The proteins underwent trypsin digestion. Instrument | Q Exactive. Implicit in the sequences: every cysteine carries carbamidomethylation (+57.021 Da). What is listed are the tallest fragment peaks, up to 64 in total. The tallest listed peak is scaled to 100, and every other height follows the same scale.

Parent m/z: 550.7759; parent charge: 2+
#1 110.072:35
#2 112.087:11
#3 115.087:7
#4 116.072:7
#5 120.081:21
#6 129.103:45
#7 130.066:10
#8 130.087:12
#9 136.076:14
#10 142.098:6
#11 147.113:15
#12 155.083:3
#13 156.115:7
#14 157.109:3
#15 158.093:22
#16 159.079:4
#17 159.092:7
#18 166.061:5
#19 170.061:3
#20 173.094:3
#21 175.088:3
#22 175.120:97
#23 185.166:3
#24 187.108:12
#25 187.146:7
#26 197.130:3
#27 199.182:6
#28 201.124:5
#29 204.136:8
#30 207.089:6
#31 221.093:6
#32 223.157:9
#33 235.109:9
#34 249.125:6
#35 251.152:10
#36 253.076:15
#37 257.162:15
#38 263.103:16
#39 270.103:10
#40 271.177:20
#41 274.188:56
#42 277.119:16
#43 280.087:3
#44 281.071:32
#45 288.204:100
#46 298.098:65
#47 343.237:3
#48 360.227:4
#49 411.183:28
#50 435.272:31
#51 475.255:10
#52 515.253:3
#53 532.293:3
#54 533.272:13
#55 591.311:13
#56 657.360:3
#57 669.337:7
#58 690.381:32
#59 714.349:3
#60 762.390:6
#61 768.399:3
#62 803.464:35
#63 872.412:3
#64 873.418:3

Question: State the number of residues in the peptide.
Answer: Its length is 9 residues.

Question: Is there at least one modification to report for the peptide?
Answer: The answer is no.

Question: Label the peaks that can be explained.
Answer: 288.204 = y2 | 175.120 = y1 | 298.098 = b2 | 110.072 = imm. H | 803.464 = y7 | 690.381 = y6 | 411.183 = b3 | 158.093 = y1-NH3 | 271.177 = y2-NH3 | 591.311 = y5 | 187.108 = int VS | 112.087 = imm. R-NH3 | 270.103 = a2 | 251.152 = int HL | 223.157 = int HL-CO | 157.109 = y1-H2O | 280.087 = b2-H2O

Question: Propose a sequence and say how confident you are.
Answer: CHLVSTDLR
Chance of being right: 90%
Close rivals: nothing close

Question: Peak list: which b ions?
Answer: b2 and b3.

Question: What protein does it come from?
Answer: Oxidoreductase (NCU09821, Q7SCP6), residues 108 to 116.

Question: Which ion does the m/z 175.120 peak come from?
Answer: m/z 175.120: y1, the last residue (R), charge 1+.

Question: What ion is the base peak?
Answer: The ion at m/z 288.204 is y2, corresponding to the last 2 residues (LR), charge 1+.